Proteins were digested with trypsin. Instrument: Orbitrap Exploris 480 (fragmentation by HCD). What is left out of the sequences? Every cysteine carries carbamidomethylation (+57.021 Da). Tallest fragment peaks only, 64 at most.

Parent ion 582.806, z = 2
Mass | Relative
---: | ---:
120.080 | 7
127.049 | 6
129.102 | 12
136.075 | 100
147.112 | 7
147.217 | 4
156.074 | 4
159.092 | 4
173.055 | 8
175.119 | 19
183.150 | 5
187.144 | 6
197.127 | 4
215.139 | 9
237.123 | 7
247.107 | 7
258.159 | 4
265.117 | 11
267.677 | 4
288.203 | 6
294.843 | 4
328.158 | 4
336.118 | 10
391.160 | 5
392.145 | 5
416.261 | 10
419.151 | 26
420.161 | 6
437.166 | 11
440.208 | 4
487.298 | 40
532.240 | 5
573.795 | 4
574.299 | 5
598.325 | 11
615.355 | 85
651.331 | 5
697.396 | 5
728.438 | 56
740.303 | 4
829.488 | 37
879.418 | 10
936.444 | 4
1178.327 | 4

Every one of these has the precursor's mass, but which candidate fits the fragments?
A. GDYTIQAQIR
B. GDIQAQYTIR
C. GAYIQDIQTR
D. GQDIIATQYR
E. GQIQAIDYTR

A, sequence GDYTIQAQIR.

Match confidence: 99%
Peak identities: 175.119 = y1, 288.203 = y2, 416.261 = y3, 487.298 = y4, 615.355 = y5, 728.438 = y6, 829.488 = y7, 173.055 = b2, 336.118 = b3, 437.166 = b4, 598.325 = y5-NH3, 532.240 = b5-H2O, 573.795 = p-H2O++, 187.144 = internal TI-CO, 197.127 = internal TI-H2O, 215.139 = internal TI, 237.123 = internal YT-CO, 247.107 = internal YT-H2O, 265.117 = internal YT, 136.075 = Y immonium, 574.299 = p-H2O++ M+1